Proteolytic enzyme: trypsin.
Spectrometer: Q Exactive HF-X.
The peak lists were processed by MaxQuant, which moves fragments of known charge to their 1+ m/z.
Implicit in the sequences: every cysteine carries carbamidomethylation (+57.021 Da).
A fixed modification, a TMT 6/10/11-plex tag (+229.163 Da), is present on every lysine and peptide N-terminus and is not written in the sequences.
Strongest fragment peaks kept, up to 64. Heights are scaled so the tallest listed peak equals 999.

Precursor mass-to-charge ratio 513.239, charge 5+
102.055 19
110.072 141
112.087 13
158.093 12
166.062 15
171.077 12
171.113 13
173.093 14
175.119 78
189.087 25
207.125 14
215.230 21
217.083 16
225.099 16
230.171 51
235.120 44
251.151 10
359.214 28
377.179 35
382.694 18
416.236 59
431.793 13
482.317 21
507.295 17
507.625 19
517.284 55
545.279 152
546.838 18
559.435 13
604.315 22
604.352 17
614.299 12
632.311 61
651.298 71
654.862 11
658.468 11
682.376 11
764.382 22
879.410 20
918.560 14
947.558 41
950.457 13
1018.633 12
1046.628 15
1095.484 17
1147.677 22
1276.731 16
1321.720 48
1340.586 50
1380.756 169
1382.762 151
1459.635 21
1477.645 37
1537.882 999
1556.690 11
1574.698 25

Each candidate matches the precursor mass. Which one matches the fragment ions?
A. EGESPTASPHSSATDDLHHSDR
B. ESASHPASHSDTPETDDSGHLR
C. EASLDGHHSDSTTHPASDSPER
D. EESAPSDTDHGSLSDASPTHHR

Answer: A, EGESPTASPHSSATDDLHHSDR.

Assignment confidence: 0.99
Assigned peaks:
102.055 → immonium E
110.072 → immonium H
112.087 → immonium R-NH3
158.093 → y1-NH3
175.119 → y1
230.171 → cleaved tag
359.214 → b1
377.179 → y3
382.694 → y6(2+)
416.236 → b2
517.284 → a3
545.279 → b3
604.315 → a4
614.299 → b4-H2O
632.311 → b4
651.298 → y5
764.382 → y6
879.410 → y7
1095.484 → y9
1340.586 → y12
1459.635 → y13-H2O
1477.645 → y13
1556.690 → y14-H2O
1574.698 → y14